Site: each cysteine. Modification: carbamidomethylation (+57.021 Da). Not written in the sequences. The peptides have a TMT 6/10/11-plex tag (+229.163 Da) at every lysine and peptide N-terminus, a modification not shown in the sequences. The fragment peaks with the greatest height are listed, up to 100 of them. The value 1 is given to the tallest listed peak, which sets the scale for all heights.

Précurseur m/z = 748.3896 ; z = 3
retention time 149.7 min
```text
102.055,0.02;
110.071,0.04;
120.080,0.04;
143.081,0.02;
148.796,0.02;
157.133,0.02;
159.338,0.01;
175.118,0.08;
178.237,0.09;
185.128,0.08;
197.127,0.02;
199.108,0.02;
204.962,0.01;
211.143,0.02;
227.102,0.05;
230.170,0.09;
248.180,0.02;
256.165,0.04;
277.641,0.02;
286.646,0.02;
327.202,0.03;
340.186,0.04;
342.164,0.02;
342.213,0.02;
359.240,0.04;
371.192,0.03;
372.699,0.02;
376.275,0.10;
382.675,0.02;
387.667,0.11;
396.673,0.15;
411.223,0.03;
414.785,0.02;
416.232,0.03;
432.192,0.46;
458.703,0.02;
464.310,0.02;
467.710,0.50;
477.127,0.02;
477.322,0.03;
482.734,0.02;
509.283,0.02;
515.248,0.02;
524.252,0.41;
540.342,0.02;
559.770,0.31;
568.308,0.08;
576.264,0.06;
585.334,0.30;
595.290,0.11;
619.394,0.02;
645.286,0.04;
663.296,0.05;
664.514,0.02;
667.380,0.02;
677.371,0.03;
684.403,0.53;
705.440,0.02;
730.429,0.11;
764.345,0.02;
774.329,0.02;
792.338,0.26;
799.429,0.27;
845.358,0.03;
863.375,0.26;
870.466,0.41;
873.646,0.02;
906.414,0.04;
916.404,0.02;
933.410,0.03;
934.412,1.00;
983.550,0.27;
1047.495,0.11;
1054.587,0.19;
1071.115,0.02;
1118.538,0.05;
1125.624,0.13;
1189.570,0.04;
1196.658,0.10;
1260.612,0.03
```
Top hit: GECSEAALAAALADVPELAR 0.99
Mass error: +0.1 ppm
Backbone bonds with an ion: 16 of 19
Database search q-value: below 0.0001
Protein: 1,4-alpha-glucan-branching enzyme (GBE1, Q6T308)
Species: Felis catus
Precursor neutral mass: 2242.147 Da
Order not fixed by the main ion series: G1-E2, P16-E17, L18-A19
Matched peaks: y1 at 175.118 | y3 at 359.240 | y5 at 585.334 | y6 at 684.403 | y7 at 799.429 | y8 at 870.466 | y9 at 983.550 | y10 at 1054.587 | y11 at 1125.624 | y12 at 1196.658 | b2 at 416.232 | b3 at 576.264 | b4 at 663.296 | b5 at 792.338 | b6 at 863.375 | b7 at 934.412 | b8 at 1047.495 | b9 at 1118.538 | b10 at 1189.570 | b11 at 1260.612 | y3-NH3 at 342.213 | y5-NH3 at 568.308 | y6-NH3 at 667.380 | b4-H2O at 645.286 | b5-H2O at 774.329 | b6-H2O at 845.358 | b7-H2O at 916.404 | a5 at 764.345 | a7 at 906.414 | internal AA at 143.081 | internal AL-CO at 157.133 | internal AL at 185.128 | internal VP at 197.127 | internal PE-CO at 199.108 | internal PE at 227.102 | internal AAL at 256.165 | internal AALA at 327.202 | internal PEL at 340.186 | internal ALAD at 371.192 | internal PELA at 411.223 | imm(E) at 102.055 | cleaved tag at 230.170

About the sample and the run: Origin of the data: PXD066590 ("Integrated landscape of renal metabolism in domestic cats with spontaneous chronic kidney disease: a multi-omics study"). Derived from Felis catus. Sample conditions: material: kidney medulla. For digestion, trypsin was used. MS/MS acquired on Orbitrap Fusion Lumos.